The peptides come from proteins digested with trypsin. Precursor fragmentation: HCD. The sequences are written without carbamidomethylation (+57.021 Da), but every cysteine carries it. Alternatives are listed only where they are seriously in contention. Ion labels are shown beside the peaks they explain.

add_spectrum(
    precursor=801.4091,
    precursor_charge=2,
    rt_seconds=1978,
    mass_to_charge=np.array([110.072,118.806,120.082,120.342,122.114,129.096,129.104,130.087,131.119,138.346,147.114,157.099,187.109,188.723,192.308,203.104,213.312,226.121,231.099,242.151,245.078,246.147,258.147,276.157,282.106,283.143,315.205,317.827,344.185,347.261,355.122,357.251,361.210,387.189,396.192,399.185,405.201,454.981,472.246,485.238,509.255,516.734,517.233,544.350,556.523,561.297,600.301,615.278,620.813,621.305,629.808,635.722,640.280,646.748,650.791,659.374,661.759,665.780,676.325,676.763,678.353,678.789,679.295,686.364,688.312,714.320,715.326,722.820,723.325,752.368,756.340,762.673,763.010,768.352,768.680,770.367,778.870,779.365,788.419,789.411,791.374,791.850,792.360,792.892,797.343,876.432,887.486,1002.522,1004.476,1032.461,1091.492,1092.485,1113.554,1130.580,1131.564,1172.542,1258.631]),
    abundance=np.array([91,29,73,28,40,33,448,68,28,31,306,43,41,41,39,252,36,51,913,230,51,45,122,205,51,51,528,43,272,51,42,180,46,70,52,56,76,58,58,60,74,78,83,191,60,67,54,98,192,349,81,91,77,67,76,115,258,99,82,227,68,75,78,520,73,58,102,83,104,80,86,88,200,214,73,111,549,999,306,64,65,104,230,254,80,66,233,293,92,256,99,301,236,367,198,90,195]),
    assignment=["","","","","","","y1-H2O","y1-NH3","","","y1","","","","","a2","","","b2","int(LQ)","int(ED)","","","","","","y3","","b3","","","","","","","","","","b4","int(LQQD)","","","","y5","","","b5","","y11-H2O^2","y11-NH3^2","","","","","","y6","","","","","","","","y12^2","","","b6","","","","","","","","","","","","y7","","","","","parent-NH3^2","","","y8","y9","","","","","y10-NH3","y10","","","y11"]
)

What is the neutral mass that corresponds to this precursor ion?
Neutral mass: 1600.804 Da; formula: (m/z − 1.00728) × 2.

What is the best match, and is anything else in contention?
TELQQDVEDTKPAK, firm

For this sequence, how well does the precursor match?
Taking 801.4045 as the calculated m/z, the error equals +5.8 ppm.